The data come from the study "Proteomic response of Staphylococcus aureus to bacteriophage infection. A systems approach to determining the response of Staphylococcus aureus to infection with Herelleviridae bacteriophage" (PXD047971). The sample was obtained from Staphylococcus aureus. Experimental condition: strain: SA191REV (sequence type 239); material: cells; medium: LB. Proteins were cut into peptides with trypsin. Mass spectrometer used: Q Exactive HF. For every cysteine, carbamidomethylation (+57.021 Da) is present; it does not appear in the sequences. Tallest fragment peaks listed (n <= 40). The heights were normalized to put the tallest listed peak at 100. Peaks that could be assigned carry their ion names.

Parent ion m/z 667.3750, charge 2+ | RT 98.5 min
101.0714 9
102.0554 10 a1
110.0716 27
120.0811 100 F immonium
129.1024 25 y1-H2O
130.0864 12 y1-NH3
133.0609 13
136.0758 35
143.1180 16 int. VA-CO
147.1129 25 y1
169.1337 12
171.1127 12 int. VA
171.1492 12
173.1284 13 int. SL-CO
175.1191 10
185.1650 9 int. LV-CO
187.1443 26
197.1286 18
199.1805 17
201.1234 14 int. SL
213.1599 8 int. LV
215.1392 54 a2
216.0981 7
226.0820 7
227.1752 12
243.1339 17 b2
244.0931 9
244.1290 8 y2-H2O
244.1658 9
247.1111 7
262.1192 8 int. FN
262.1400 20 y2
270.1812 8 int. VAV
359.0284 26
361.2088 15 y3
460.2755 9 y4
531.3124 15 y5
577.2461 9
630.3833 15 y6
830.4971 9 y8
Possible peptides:
- ELFNSLVAVVDK, very high, 99%
Molecular formula: C61H100N14O19; Calculated mass: 1332.7289 Da; Precursor mass error: +4.9 ppm; Explained intensity: 61%; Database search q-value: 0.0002; Species: Staphylococcus aureus; Measured neutral mass: 1332.735 Da; Residues whose order the peaks leave open: E1-L2, F3-N4, S5-L6